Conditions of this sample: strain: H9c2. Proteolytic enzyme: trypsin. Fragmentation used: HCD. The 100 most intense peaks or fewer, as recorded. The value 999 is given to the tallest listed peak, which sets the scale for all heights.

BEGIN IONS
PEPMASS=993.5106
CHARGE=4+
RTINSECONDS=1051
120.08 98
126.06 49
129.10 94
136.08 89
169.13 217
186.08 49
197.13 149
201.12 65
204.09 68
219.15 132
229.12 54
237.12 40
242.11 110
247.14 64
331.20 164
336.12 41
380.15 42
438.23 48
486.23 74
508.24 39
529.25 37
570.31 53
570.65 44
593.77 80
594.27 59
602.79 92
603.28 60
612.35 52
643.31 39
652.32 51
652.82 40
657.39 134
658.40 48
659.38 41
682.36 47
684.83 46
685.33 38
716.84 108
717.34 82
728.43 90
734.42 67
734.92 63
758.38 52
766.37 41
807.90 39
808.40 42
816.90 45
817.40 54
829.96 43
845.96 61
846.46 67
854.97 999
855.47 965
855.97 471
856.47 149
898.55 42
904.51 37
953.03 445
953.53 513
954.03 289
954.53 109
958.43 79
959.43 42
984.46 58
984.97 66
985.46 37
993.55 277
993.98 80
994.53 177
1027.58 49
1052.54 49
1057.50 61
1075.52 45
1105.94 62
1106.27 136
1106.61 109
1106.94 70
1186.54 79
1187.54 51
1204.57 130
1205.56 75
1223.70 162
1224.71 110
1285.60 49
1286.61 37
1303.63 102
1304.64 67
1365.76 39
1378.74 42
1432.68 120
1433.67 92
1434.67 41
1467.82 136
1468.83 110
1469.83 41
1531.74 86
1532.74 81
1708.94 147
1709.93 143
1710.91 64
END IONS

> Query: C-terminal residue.
It is lysine (K).

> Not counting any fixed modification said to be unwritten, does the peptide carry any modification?
No, there is none to report.

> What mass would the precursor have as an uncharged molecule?
Computed: 3970.013 Da. Method: (m/z − 1.00728) × 4.

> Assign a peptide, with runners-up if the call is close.
FVPREEGPYEVEVTYDGVPVPGSPFPVEAVAPTKPSK 0.99

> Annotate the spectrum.
ion	m/z
y17++	854.97
y17++ 13C	855.47
y19++ 13C	953.53
y17++ 13C2	855.97
y19++	953.03
y19++ 13C2	954.03
int(VP-CO)	169.13
y3	331.20
y12	1223.70
y17++ 13C3	856.47
int(VP)	197.13
y17	1708.94
y14	1467.82
y6	657.39
a2	219.15
b10	1204.57
b12	1432.68
y14 13C	1468.83
int(PGS)	242.11
y12 13C	1224.71
y19++ 13C3	954.53
b12++	716.84
b11	1303.63
immonium F	120.08
y1-H2O	129.10
b12 13C	1433.67
b10++	602.79
y7	728.43
immonium Y	136.08
b13	1531.74
int(PYEVEV)	717.34
b13 13C	1532.74
b10-H2O	1186.54
b10 13C	1205.56
int(PGSPF)	486.23
b11 13C	1304.64
y14++	734.42
y17-H2O++ 13C	846.46
b17++ 13C	984.97
int(VT)	201.12
b2	247.14
y14++ 13C	734.92
y17-H2O++	845.96
b10++ 13C	603.28
b17++	984.46
b14++ 13C	817.40
int(EV)	229.12
y17+++	570.31
b6	758.38
y12++	612.35
b10-H2O 13C	1187.54
b11++	652.32
y10	1027.58
int(PVPGS)	438.23
y6 13C	658.40
b14++	816.90
b9	1075.52
y17+++ 13C	570.65
y9	898.55
int(TYD)	380.15
b14-NH3++	808.40
b13++	766.37
y14 13C2	1469.83
int(YDG)	336.12
b12 13C2	1434.67
b11++ 13C	652.82
b14-H2O++	807.90
b17++ 13C2	985.46
y18++	904.51

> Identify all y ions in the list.
y3, y6, y7, y9, y10, y12, y14, y17, y18 and y19.

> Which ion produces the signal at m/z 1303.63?
m/z 1303.63 is assigned as b11, that is, the first 11 residues (FVPREEGPYEV), charge 1+.